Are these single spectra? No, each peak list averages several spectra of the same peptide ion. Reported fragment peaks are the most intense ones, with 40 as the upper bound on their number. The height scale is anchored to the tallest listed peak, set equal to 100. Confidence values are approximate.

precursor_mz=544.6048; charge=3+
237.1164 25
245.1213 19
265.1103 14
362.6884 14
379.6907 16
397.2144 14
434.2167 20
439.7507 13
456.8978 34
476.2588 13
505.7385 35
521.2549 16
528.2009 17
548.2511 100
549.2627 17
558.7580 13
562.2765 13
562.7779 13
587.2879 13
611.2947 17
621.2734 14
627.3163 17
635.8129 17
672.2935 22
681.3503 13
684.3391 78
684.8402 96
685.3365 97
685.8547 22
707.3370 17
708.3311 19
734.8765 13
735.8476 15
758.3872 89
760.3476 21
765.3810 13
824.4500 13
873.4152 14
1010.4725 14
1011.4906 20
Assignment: YTPFLHDPINAGMR (prob. 0.99)
PTMs: none | Calculated monoisotopic mass: 1630.7926 Da | Matched intensity: 67% | Bond coverage: 9 of 13 | Stretches of unproven order: P8-I9, A11-R14
Identified fragments:
y4	434.2167
y5	548.2511
y7	758.3872
y7++	379.6907
y8	873.4152
y9	1010.4725
y9++	505.7385
y10++	562.2765
y11++	635.8129
y12++	684.3391
y13++	734.8765
b2	265.1103
a2	237.1164
PF internal	245.1213
PFLHDP internal	707.3370
y5 13C	549.2627
y10++ 13C	562.7779
y12++ 13C	684.8402
y12++ 13C2	685.3365

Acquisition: The sample under study is from Zea mays. Fragmentation: CID.